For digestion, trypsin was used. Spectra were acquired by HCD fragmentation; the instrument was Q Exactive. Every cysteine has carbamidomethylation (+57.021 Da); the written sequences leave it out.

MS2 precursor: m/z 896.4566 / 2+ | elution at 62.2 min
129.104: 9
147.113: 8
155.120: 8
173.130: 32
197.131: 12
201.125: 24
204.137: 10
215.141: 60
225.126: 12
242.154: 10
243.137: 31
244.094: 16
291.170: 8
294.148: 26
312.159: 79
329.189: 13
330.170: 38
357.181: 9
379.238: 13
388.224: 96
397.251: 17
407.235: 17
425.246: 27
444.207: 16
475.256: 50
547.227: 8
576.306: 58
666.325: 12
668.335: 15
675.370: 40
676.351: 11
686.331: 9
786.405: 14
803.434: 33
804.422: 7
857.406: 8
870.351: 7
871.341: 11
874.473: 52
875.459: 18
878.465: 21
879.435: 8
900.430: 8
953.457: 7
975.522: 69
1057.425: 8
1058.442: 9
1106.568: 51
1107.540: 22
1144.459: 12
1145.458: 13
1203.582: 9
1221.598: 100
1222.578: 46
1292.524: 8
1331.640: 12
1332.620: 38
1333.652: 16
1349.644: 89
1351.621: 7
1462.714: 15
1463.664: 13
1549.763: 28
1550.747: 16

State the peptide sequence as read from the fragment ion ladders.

A neutral mass of 1790.899 Da follows from the precursor at m/z 896.4566 with charge 2+.

y ions read from the C-terminal end; the starting point is water plus a proton (19.018):
y1 147.113: +128.095 = K
y2 204.137: +57.024 = G
y3 291.170: +87.033 = S
y4 388.224: +97.054 = P
y5 475.256: +87.032 = S
y6 576.306: +101.050 = T
y7 675.370: +99.064 = V
y8 803.434: +128.064 = Q
y9 874.473: +71.039 = A
y10 975.522: +101.049 = T
y11 1106.568: +131.046 = M
y12 1221.598: +115.030 = D
y13 1349.644: +128.046 = Q
y15 1549.763: +200.119 = a mass that would fit L/I + S, or T + V
Beyond the last y ion, up to the whole peptide (MH+): 242.14 = a mass that would fit E + L/I, or K + N

b ladder, read from the N-terminal end, beginning with a proton (1.007):
b2 243.137: +242.130 = a mass that would fit E + L/I, or K + N
b3 330.170: +87.033 = S

Joining the ladders at b 330.170 and y 1349.644: 113.10 = L/I

Reading, N- to C-terminus: {242.130}SLQDMTAQVTSPSGK (unresolved stretches are given as masses). Read L as L or I.

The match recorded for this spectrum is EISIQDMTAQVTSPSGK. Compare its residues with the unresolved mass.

242.130 = EI (calculated 242.127)
The peptide's calculated mass is 1790.872 Da.

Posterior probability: 0.99
Ions assigned:
129.104 y1-H2O
147.113 y1
173.130 internal IS-CO
201.125 internal IS
204.137 y2
215.141 a2
225.126 b2-H2O
242.154 internal IQ
243.137 b2
244.094 internal QD
291.170 y3
312.159 b3-H2O
330.170 b3
357.181 internal IQD
388.224 y4
425.246 b4-H2O
475.256 y5
576.306 y6
666.325 y13-H2O^2
668.335 b6-H2O
675.370 y7
786.405 y8-NH3
803.434 y8
874.473 y9
900.430 b8-H2O
975.522 y10
1106.568 y11
1203.582 y12-H2O
1221.598 y12
1331.640 y13-H2O
1332.620 y13-NH3
1349.644 y13
1549.763 y15